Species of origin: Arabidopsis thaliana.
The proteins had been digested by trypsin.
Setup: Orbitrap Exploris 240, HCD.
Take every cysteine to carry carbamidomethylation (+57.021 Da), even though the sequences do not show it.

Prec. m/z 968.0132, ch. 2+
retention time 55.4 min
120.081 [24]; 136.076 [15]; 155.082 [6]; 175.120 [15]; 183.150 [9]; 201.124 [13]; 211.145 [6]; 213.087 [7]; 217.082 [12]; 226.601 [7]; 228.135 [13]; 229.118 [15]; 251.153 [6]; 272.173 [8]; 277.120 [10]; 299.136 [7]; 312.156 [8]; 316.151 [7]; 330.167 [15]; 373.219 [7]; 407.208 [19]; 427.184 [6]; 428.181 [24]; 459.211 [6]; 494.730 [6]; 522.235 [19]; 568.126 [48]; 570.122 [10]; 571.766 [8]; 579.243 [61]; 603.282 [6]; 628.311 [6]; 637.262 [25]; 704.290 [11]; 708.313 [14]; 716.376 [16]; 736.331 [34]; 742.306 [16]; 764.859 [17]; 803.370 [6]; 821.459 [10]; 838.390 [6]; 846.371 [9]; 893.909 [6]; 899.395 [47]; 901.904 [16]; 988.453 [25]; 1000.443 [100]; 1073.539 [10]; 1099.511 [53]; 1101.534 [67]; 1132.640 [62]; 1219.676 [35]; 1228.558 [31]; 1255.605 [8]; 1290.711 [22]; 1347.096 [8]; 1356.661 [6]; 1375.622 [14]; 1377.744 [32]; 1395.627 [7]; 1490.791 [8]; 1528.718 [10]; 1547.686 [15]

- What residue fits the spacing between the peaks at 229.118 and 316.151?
  The two peaks differ by 87.033; this matches serine (S), residue mass 87.032.

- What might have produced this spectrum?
  VESELSASPTITFTVTPR
Confidence: 0.99
Alternatives: -

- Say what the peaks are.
  120.081 (imm. F), 175.120 (y1), 201.124 (a2), 229.118 (b2), 272.173 (y2), 312.156 (int. SEL-18), 316.151 (b3), 330.167 (int. SEL), 373.219 (y3), 427.184 (b4-18), 459.211 (int. ESEL), 803.370 (b8), 821.459 (y7), 1132.640 (y10), 1219.676 (y11), 1290.711 (y12), 1377.744 (y13)
Probable co-eluting peptide: LPDSFRPSSNPGTGDFEVTYVDDTMR/3 at m/z 968.45, with 211.145 (b2), 407.208 (y3), 522.235 (y4), 637.262 (y5), 716.376 (b6), 736.331 (y6), 899.395 (y7), 1000.443 (y8), 1099.511 (y9), 1101.534 (b10), 1228.558 (y10), 1255.605 (b12), 1356.661 (b13), 1375.622 (y11), 1528.718 (b15)